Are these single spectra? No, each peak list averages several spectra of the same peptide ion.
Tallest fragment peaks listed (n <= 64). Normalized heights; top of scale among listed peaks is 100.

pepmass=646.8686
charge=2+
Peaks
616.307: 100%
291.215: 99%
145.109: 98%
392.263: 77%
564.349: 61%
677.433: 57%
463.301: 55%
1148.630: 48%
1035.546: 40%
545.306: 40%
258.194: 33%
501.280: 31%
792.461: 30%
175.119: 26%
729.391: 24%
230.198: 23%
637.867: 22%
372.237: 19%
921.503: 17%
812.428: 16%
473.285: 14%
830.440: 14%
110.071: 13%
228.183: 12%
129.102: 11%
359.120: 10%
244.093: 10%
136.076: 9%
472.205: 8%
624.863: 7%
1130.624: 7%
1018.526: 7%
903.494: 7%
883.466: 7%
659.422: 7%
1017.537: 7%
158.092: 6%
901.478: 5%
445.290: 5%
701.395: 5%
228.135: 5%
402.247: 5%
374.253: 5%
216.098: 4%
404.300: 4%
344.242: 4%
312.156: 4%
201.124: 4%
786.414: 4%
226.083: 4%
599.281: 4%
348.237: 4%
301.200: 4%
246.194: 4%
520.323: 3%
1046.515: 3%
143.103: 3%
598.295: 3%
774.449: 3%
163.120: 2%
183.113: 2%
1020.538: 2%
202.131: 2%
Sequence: (+144.10)-LNEDLTATK(+144.10) 99%
Share of listed intensity explained: 80% | Bond coverage: 8 of 8 | Residues the ladder does not order: none
Assigned peaks:
  291.215 y1
  392.263 y2
  463.301 y3
  564.349 y4
  677.433 y5
  792.461 y6
  921.503 y7
  1035.546 y8
  258.194 b1
  372.237 b2
  501.280 b3
  616.307 b4
  729.391 b5
  830.440 b6
  901.478 b7
  374.253 y2-H2O
  445.290 y3-H2O
  659.422 y5-H2O
  774.449 y6-H2O
  903.494 y7-H2O
  1017.537 y8-H2O
  1018.526 y8-NH3
  598.295 b4-H2O
  599.281 b4-NH3
  812.428 b6-H2O
  883.466 b7-H2O
  230.198 a1
  344.242 a2
  473.285 a3
  701.395 a5
  637.867 precursor-H2O^2
  216.098 int. NE-CO
  226.083 int. NE-H2O
  244.093 int. NE
  359.120 int. NED
  472.205 int. NEDL
  145.109 whole tag

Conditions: The biological material was derived from Plasmodium falciparum. The method of fragmentation was HCD.